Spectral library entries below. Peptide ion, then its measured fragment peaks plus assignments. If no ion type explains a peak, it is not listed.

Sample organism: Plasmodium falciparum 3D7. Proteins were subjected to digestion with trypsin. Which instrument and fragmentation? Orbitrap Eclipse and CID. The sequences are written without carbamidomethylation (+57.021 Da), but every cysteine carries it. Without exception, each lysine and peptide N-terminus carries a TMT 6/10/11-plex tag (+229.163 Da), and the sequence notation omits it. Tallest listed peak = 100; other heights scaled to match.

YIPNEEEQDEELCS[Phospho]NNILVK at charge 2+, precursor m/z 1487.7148
x=475.345, height=14, ion=y2
x=478.323, height=7, ion=a2
x=506.318, height=49, ion=b2
x=588.429, height=29, ion=y3
x=701.512, height=8, ion=y4
x=717.413, height=7, ion=b4
x=815.555, height=9, ion=y5
x=846.456, height=17, ion=b5
x=929.598, height=23, ion=y6
x=975.499, height=18, ion=b6
x=998.619, height=16, ion=y7-H3PO4
x=1096.597, height=6, ion=y7
x=1104.541, height=26, ion=b7
x=1158.649, height=23, ion=y8-H3PO4
x=1232.599, height=16, ion=b8
x=1271.734, height=17, ion=y9-H3PO4
x=1330.612, height=8, ion=b9-NH3
x=1347.626, height=100, ion=b9
x=1369.712, height=8, ion=y9
x=1370.717, height=8, ion=y9 13C
x=1400.776, height=12, ion=y10-H3PO4
x=1476.665, height=8, ion=b10
x=1529.818, height=27, ion=y11-H3PO4
x=1530.819, height=44, ion=y11-H3PO4 13C
x=1605.712, height=29, ion=b11
x=1606.712, height=44, ion=b11 13C
x=1609.781, height=17, ion=y11-H2O
x=1610.788, height=24, ion=y11-H2O 13C
x=1627.803, height=11, ion=y11
x=1628.806, height=12, ion=y11 13C
x=1718.794, height=34, ion=b12
x=1719.796, height=56, ion=b12 13C
x=1878.824, height=9, ion=b13
x=1879.825, height=18, ion=b13 13C
x=1901.943, height=7, ion=y14-H3PO4
x=1947.844, height=10, ion=b14-H3PO4
Chance of being right: 99%

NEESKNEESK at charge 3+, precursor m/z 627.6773
x=230.170, height=100, ion=intact tag
x=344.214, height=21, ion=b1
x=376.276, height=94, ion=y1
x=463.308, height=73, ion=y2
x=473.256, height=37, ion=b2
x=523.799, height=27, ion=b5 2+
x=574.340, height=24, ion=y3-H2O
x=580.819, height=23, ion=b6 2+
x=581.321, height=28, ion=b6 2+ 13C
x=602.299, height=47, ion=b3
x=621.674, height=38, ion=precursor-H2O 3+
x=622.005, height=100, ion=precursor-NH3 3+
x=640.367, height=46, ion=y7 2+
x=640.869, height=53, ion=y7 2+ 13C
x=645.341, height=40, ion=b7 2+
x=645.843, height=52, ion=b7 2+ 13C
x=696.375, height=19, ion=y8-NH3 2+
x=704.889, height=37, ion=y8 2+
x=705.390, height=46, ion=y8 2+ 13C
x=709.864, height=46, ion=b8 2+
x=710.365, height=55, ion=b8 2+ 13C
x=721.395, height=21, ion=y4
x=769.405, height=26, ion=y9 2+
x=769.912, height=33, ion=y9 2+ 13C
x=835.436, height=20, ion=y5
Chance of being right: 99%

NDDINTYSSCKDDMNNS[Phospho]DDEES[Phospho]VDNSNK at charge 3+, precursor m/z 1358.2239
x=459.241, height=25, ion=b2
x=574.268, height=58, ion=b3
x=691.394, height=77, ion=y4
x=801.395, height=17, ion=b5
x=806.422, height=25, ion=y5
x=905.490, height=18, ion=y6
x=936.447, height=73, ion=b12 2+
x=974.511, height=21, ion=y7-H3PO4
x=984.955, height=12, ion=b13-H2O 2+
x=993.961, height=100, ion=b13 2+
x=1059.478, height=12, ion=b14 2+
x=1065.506, height=17, ion=b7
x=1072.488, height=14, ion=y7
x=1103.555, height=11, ion=y8-H3PO4
x=1116.502, height=22, ion=b15 2+
x=1173.523, height=18, ion=b16 2+
x=1208.036, height=20, ion=b17-H3PO4 2+
x=1232.597, height=37, ion=y9-H3PO4
x=1257.034, height=17, ion=b17 2+
x=1265.547, height=51, ion=b18-H3PO4 2+
x=1306.028, height=16, ion=b18-NH3 2+
x=1312.563, height=11, ion=y9-H2O
x=1347.625, height=20, ion=y10-H3PO4
x=1445.601, height=28, ion=y10
x=1585.144, height=15, ion=b23-H3PO4 2+
x=1585.643, height=35, ion=b23-H3PO4 2+ 13C
x=1642.650, height=24, ion=b24-H3PO4 2+
x=1643.150, height=56, ion=b24-H3PO4 2+ 13C
x=1691.643, height=16, ion=b24 2+
x=1692.140, height=40, ion=b24 2+ 13C
x=1701.213, height=14, ion=y25-H3PO4 2+
x=1701.717, height=44, ion=y25-H3PO4 2+ 13C
x=1750.216, height=21, ion=y25 2+
x=1988.774, height=23, ion=y15-H3PO4
Chance of being right: 99%